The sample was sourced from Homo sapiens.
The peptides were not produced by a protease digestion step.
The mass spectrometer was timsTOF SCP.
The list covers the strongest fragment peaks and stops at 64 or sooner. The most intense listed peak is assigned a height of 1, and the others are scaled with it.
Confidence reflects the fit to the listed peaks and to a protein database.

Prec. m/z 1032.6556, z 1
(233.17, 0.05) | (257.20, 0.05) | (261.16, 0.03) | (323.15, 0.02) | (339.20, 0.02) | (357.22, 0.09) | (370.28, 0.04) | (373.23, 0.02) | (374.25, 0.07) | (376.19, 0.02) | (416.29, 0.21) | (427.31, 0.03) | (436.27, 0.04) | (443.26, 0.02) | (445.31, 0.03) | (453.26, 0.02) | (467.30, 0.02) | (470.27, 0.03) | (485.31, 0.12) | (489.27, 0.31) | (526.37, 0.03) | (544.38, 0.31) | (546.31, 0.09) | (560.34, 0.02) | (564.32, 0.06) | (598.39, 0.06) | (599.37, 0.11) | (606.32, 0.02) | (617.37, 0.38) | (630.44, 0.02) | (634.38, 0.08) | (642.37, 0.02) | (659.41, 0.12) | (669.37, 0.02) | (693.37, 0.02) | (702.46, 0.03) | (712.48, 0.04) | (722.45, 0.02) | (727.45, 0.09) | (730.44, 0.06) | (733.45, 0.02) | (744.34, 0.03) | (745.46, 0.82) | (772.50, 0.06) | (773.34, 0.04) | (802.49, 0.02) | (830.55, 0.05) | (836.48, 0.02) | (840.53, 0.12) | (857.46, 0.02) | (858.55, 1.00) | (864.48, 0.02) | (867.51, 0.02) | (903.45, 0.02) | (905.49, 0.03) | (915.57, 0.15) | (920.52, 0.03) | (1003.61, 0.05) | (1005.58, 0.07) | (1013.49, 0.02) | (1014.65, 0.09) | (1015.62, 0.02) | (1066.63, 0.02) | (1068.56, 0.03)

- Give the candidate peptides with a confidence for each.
  FLLDKKIGV
Confidence: secure

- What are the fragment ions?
  233.17 → a2
257.20 → int. KK
261.16 → b2
357.22 → int. LDK
370.28 → int. KKI
374.25 → b3
416.29 → y4
427.31 → int. KKIG
485.31 → int. LDKK
489.27 → b4
544.38 → y5
617.37 → b5
659.41 → y6
727.45 → b6-H2O
745.46 → b6
772.50 → y7
830.55 → a7
840.53 → b7-H2O
858.55 → b7
915.57 → b8
1014.65 → p-H2O
1015.62 → p-NH3

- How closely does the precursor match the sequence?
  The expected m/z is 1032.6452, making the error +10.1 ppm.

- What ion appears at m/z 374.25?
  m/z 374.25 = b3; the first 3 residues (FLL), charge 1+.

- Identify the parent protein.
  T-complex protein 1 subunit beta (CCT2, P78371), residues 218 to 226.

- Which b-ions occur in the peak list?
  b2, b3, b4, b5, b6, b7 and b8.